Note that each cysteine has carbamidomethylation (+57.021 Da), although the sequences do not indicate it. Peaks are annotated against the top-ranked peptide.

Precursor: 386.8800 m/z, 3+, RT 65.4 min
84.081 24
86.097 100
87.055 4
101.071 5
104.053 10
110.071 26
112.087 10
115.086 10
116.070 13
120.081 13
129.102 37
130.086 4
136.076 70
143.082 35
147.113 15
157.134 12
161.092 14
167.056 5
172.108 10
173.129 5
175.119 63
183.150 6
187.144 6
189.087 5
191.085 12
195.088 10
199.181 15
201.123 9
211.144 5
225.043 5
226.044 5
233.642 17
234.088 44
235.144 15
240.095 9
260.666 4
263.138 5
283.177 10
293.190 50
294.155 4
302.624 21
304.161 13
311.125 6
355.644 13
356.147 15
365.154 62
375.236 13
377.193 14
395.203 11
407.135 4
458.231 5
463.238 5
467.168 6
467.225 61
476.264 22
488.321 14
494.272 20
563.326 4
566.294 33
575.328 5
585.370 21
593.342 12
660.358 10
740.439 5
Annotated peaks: {"immonium Y": 136.076, "y1": 175.119, "y3": 467.225, "a2": 129.102, "y4": 566.294, "immonium H": 110.071, "b5-H2O": 476.264, "b5": 494.272, "b4-H2O": 377.193, "y2": 304.161, "b6": 593.342, "b4": 395.203, "immonium R-NH3": 112.087, "b6-H2O": 575.328, "b3": 294.155}
Match: VGHTVVVYER
Match confidence: secure, 99%
Alternative assignments: -
Formula: C52H83N15O15 | Protein match: glutamate synthase (NADH) (CELE_W07E11.1, K8F7V7) | Organism: Caenorhabditis elegans | Observed mass: 1157.618 Da | Order not fixed by the main ion series: V1-H3

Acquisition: Taxon: Caenorhabditis elegans. Recorded for this sample: material: whole animals, neuronal proteins labelled by TurboID; genotype: pkc-1(nj3) loss of function; pan-neuronal TurboID; time: young adult; extract: streptavidin-enriched proteins, total peptides. Enzymatic digestion was performed using trypsin. Peptides were fragmented with HCD and the spectra were recorded on Q Exactive HF.